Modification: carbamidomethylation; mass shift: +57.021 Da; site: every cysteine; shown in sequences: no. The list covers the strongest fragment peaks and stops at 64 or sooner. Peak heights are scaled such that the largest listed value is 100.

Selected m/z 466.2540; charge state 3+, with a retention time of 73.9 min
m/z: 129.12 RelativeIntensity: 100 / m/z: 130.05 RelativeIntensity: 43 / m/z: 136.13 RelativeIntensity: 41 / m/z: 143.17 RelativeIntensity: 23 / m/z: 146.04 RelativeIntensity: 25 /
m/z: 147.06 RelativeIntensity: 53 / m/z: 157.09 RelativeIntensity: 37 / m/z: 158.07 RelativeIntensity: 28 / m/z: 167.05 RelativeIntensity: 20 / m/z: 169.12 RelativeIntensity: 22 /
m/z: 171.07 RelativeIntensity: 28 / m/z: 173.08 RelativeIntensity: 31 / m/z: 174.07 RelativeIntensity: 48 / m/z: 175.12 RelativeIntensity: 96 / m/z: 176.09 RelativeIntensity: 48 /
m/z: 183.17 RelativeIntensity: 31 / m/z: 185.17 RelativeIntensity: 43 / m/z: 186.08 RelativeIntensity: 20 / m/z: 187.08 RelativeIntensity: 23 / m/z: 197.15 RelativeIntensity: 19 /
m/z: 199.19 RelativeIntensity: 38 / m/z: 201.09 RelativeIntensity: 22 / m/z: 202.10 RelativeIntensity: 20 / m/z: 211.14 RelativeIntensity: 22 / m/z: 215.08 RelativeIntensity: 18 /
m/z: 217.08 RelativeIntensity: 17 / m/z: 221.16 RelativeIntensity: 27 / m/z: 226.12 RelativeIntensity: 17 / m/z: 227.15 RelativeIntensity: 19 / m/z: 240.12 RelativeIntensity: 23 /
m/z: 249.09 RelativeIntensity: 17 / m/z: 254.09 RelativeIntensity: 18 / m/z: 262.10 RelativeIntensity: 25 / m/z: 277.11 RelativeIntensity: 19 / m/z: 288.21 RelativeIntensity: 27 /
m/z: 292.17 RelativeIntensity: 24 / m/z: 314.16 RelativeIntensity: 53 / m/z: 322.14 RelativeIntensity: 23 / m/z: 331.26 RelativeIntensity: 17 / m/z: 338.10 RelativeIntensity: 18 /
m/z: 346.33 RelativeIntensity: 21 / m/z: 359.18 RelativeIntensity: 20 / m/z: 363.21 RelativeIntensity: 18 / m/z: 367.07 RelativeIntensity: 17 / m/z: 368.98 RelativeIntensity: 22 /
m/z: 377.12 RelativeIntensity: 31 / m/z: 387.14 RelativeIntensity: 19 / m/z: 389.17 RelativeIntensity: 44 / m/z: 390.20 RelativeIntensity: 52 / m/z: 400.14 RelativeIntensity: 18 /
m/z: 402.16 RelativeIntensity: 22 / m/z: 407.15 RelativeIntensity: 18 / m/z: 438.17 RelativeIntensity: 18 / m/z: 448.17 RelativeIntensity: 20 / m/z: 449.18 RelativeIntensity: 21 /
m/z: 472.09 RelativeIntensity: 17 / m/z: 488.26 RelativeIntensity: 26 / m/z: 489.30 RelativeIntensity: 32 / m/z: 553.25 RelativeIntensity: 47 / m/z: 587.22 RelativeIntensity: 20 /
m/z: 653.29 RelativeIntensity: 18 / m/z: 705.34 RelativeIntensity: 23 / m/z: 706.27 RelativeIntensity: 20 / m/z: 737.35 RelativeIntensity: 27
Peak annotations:
y1 +K 147.06
y2 +D 262.10
y3 +K 390.20
y4 +Y 553.25
y6 +AI 737.35
b2 +FT 249.09
b3 +N 363.21
y1-H2O 129.12
imm Y 136.13
Top candidate: FTNSPLAIYKDK, probability 99%
Modified residues: none | Chemical formula: C65H101N15O19 | Calculated monoisotopic mass: 1395.7398 Da | Precursor error: +0.3 ppm | Intensity explained: 21% | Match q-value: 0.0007 | Source protein: UDP-galactopyranose mutase (glf, P37747) | Residues: 78-89 | Neutral mass: 1395.740 Da | Order not shown by the fragments: F1-T2, S4-L6, A7-I8

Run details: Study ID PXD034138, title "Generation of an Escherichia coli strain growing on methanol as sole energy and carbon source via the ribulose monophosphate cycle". Biological source: Escherichia coli. Sample conditions: material: cells. Cleaved with trypsin. Mass spectrometer: Orbitrap Fusion Lumos. Expect fragment mass errors of up to 0.5 m/z.